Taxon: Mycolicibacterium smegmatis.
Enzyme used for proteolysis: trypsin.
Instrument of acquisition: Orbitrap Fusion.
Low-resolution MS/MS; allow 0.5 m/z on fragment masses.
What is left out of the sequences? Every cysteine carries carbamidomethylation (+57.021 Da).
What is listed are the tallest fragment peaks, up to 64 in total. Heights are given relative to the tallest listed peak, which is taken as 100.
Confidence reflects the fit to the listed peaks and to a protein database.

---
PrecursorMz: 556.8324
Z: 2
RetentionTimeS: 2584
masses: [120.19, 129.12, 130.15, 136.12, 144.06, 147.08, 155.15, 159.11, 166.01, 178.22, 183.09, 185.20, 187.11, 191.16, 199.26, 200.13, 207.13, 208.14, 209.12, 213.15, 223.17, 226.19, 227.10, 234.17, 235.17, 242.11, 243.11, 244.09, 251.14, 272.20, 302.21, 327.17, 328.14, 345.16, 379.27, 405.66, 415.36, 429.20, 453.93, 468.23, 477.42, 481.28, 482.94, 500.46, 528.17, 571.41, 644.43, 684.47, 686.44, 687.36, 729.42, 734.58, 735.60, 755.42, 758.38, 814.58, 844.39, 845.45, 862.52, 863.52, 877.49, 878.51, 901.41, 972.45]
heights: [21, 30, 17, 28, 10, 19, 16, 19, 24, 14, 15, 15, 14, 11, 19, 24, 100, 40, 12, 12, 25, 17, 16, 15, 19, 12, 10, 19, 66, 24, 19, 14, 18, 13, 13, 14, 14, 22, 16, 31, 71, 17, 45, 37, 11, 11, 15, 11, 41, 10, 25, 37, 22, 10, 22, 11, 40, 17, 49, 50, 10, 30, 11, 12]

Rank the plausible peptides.
#1 LHQYLIGLR [0.99]

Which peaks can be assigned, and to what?
imm(Y) = 136.12, a2 = 223.17, b2 = 251.14, y3-H2O = 327.17, y3-NH3 or b5++ = 328.14, y3 = 345.16, b3 = 379.27, y8++ = 500.46, y5 = 571.41, y6 = 734.58, y6 13C = 735.60, y7 = 862.52

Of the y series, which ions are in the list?
y3, y5, y6, y7 and y8.

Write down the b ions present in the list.
b2 and b3.

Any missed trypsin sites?
None present.